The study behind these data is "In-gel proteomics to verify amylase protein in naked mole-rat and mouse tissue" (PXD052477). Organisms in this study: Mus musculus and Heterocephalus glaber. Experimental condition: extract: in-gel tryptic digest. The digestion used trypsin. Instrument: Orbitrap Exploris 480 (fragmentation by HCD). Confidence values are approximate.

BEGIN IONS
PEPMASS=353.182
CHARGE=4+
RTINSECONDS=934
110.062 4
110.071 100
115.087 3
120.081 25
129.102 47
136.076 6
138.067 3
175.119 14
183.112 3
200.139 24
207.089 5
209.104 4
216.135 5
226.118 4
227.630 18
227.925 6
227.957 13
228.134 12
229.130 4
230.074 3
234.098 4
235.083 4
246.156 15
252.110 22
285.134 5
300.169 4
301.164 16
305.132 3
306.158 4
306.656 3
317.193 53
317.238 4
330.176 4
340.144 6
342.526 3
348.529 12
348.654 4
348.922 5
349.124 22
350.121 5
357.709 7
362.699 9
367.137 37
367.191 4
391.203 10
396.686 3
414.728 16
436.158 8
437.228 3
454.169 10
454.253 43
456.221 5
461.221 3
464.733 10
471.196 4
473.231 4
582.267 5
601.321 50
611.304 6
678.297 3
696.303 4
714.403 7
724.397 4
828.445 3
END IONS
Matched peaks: 110.071: immonium H; 317.193: y3; 601.321: y5; 454.253: y4; 367.137: b3; 120.081: immonium F; 200.139: int. NI-CO; 349.124: b3-H2O; 252.110: b2; 227.630: y4++; 414.728: y7++; 301.164: y5++; 246.156: y2; 175.119: y1; 228.134: int. NI; 348.529: y9+++; 454.169: b4; 436.158: b4-H2O; 357.709: y6++; 714.403: y6; 340.144: b6-NH3++; 582.267: b5; 348.922: parent-NH3++++; 285.134: int. FH; 216.135: int. SK; 235.083: b2-NH3; 229.130: y2-NH3; 696.303: b6; 300.169: y3-NH3; 234.098: b2-H2O; 209.104: int. HA; 330.176: int. SKN; 348.654: b6++; 828.445: y7; 437.228: y4-NH3; 678.297: b6-H2O; 396.686: b7-NH3++
Best match: HNDSKNIFHAAR
Match confidence: 0.99
Next best: none close
PTMs: none | Theoretical neutral mass: 1408.6960 Da | Explained intensity: 77% | Order taken from the database: H1-N2